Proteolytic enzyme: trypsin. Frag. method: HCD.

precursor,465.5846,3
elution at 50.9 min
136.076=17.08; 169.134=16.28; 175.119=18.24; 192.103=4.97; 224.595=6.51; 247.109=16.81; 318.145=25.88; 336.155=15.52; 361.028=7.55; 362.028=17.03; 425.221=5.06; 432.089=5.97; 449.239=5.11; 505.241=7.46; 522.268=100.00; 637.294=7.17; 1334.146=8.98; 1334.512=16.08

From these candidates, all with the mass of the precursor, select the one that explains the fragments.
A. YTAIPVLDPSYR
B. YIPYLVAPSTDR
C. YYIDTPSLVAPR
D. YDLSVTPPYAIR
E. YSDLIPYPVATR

A
b and y ions matched: 6 for A, 1 for B, 1 for C, 1 for D and 1 for E.

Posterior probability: 0.99
Peak annotations: 522.268 (y4) | 318.145 (b3-18) | 175.119 (y1) | 136.076 (Y immonium) | 247.109 (b2-18) | 336.155 (b3) | 505.241 (y4-17) | 637.294 (y5) | 449.239 (b4) | 425.221 (y3)